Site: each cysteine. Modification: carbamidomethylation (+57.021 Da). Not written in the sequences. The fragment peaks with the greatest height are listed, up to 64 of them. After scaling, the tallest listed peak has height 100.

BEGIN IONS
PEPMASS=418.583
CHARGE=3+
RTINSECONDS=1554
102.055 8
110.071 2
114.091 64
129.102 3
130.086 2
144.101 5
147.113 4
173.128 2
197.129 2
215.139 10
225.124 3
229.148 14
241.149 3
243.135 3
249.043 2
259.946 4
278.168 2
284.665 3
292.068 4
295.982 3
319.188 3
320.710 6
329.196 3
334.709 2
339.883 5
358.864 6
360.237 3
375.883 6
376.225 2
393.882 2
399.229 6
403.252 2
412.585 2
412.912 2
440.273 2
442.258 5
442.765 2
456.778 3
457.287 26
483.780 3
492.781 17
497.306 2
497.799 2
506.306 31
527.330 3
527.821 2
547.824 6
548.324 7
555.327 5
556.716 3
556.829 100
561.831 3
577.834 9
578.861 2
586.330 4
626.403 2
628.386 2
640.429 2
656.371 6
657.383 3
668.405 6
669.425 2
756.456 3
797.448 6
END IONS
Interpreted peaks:
147.113: y1+ +K
360.237: y3+ +GR
457.287: y4+ +P
229.148: y4++
586.330: y5+ +E
456.778: y8++ +RGL
506.306: y9++ +V
556.829: y10++ +T
243.135: b2+ +(ac)-VT
555.327: b5+ +VRG
278.168: b5++
668.405: b6+ +L
334.709: b6++
797.448: b7+ +E
399.229: b7++
129.102: y1-H2O+
130.086: y1-NH3+
284.665: y5-H2O++
497.306: y9-H2O++
497.799: y9-NH3++
547.824: y10-H2O++
548.324: y10-NH3++
225.124: b2-H2O+
114.091: a1+
215.139: a2+
527.330: a5+
412.585: prec-H2O+++
412.912: prec-NH3+++
102.055: immonium E
Assignment: (ac)-VTVRGLEPGRK - 99%
Modified residues: acetylation on the N-terminus
Molecular formula: C54H96N18O16
Share of listed intensity explained: 72%
Organism: Homo sapiens
Order not shown by the fragments: R4-G5, G9-R10

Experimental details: The sample material stems from Homo sapiens. Peptides were generated by digestion with trypsin. Tandem mass spectra were obtained by HCD.